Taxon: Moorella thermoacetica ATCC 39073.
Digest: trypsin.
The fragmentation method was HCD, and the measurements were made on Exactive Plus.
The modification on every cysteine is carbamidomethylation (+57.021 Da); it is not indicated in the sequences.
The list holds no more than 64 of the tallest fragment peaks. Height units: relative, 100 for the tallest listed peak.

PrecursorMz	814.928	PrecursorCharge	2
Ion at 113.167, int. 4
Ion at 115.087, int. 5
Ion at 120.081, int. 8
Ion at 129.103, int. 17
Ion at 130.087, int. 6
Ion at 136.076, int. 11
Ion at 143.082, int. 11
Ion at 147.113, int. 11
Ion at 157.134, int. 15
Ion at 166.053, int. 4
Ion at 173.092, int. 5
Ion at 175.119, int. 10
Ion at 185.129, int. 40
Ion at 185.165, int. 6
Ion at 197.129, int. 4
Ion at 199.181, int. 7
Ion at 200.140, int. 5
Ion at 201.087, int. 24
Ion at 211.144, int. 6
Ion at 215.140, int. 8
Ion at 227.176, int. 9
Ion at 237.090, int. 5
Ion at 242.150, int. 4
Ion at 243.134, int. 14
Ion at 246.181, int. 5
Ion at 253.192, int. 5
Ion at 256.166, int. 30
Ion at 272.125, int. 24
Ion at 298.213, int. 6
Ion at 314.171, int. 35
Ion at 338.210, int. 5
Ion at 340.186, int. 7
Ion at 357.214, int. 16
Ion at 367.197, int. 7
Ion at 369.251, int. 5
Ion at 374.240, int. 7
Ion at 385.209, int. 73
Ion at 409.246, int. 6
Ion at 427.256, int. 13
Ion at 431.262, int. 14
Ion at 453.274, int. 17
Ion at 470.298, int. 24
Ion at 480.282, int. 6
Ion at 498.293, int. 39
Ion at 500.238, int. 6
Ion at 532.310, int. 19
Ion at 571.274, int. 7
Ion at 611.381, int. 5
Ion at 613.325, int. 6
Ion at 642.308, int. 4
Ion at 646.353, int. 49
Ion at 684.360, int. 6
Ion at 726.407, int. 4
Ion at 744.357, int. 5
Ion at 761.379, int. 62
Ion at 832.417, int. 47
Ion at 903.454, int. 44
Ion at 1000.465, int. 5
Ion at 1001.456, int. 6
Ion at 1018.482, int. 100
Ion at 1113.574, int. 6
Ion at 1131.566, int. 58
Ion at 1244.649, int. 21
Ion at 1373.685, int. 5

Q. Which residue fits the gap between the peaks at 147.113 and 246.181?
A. Spacing 99.068 -> valine (V), residue mass 99.068.

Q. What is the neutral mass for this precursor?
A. Neutral mass = 2 × (m/z − 1.00728) = 1627.841 Da.

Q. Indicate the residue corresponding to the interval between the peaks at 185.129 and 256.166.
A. gap=71.037; residue=alanine (A); residue mass=71.037

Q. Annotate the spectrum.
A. y1 +K = 147.113, y2 +V = 246.181, y4 +GA = 374.240, y5 +G = 431.262, y6 +T = 532.310, y7 +N = 646.353, y8 +N[+0.9840] = 761.379, y9 +A = 832.417, y10 +A = 903.454, y11 +D = 1018.482, y12 +I = 1131.566, y13 +L = 1244.649, y14 +E = 1373.685, b2 +LA = 185.129, b3 +A = 256.166, b4 +E = 385.209, b5 +L = 498.293, b6 +I = 611.381, b7 +D = 726.407, y1-H2O = 129.103, y1-NH3 = 130.087, y4-NH3 = 357.214, y8-NH3 = 744.357, y11-H2O = 1000.465, y11-NH3 = 1001.456, b4-H2O = 367.197, b5-H2O = 480.282, a2 = 157.134, a5 = 470.298, AA-CO internal = 115.087, AA internal = 143.082, AE-CO internal = 173.092, LI-CO internal = 199.181, AE internal = 201.087, EL-CO internal = 215.140, LI internal = 227.176, EL internal = 243.134, AAE internal = 272.125, AEL internal = 314.171, AELI internal = 427.256

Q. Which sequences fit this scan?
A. LAAELIDAAN[+0.9840]NTGGAVK 0.95; alternatively LAAELIDAANN[+0.9840]TGGAVK 0.05

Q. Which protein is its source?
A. Small ribosomal subunit protein uS7 (rpsG, Q2RFP3), residues 120 to 136.

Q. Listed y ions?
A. y1, y2, y4, y5, y6, y7, y8, y9, y10, y11, y12, y13 and y14.